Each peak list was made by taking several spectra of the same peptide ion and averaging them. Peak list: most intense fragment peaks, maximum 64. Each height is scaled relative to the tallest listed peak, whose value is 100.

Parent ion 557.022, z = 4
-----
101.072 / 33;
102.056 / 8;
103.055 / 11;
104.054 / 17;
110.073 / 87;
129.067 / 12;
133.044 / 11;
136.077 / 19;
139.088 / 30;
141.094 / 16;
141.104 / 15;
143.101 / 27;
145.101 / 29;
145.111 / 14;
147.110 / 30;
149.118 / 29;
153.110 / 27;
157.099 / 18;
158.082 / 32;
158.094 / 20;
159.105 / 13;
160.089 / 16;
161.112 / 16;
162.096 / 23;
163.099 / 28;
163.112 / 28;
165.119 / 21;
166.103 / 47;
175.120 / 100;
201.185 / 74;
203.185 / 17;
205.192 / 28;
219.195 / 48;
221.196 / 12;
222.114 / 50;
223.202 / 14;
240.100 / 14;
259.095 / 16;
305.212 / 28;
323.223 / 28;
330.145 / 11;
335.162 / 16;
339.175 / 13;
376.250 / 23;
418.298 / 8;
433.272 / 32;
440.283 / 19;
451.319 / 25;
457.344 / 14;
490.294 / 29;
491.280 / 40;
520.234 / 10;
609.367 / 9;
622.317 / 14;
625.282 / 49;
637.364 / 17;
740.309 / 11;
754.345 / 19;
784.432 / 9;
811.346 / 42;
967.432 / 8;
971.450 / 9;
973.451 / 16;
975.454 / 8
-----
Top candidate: (itraq8)-QGFFAVQQTC(cam)PHC(cam)QGR
Probability correct: 90%
PTMs: an iTRAQ 8-plex tag on the N-terminus, carbamidomethylation on C10 and carbamidomethylation on C13
Chemical formula: C88[13C]7H145N30[15N]O27S2
Theoretical neutral mass: 2224.0573 Da
Share of listed intensity explained: 26%
Bond coverage: 7 of 15
Taxon: Escherichia coli
Assignments:
-----
101.072 / 33 imm Q;
102.056 / 8 ?;
103.055 / 11 ?;
104.054 / 17 ?;
110.073 / 87 imm H;
129.067 / 12 ?;
133.044 / 11 imm C(cam);
136.077 / 19 ?;
139.088 / 30 ?;
141.094 / 16 ?;
141.104 / 15 ?;
143.101 / 27 ?;
145.101 / 29 ?;
145.111 / 14 ?;
147.110 / 30 ?;
149.118 / 29 ?;
153.110 / 27 ?;
157.099 / 18 ?;
158.082 / 32 ?;
158.094 / 20 y1-NH3;
159.105 / 13 ?;
160.089 / 16 ?;
161.112 / 16 ?;
162.096 / 23 ?;
163.099 / 28 ?;
163.112 / 28 ?;
165.119 / 21 ?;
166.103 / 47 ?;
175.120 / 100 y1;
201.185 / 74 ?;
203.185 / 17 ?;
205.192 / 28 ?;
219.195 / 48 ?;
221.196 / 12 ?;
222.114 / 50 ?;
223.202 / 14 ?;
240.100 / 14 ?;
259.095 / 16 ?;
305.212 / 28 cleaved tag;
323.223 / 28 ?;
330.145 / 11 ?;
335.162 / 16 ?;
339.175 / 13 ?;
376.250 / 23 ?;
418.298 / 8 ?;
433.272 / 32 b1;
440.283 / 19 ?;
451.319 / 25 ?;
457.344 / 14 ?;
490.294 / 29 b2;
491.280 / 40 ?;
520.234 / 10 y4;
609.367 / 9 a3;
622.317 / 14 ?;
625.282 / 49 ?;
637.364 / 17 b3;
740.309 / 11 ?;
754.345 / 19 y6;
784.432 / 9 b4;
811.346 / 42 ?;
967.432 / 8 ?;
971.450 / 9 ?;
973.451 / 16 ?;
975.454 / 8 ?
-----

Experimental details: The sample was obtained from Escherichia coli. Precursors were fragmented using HCD.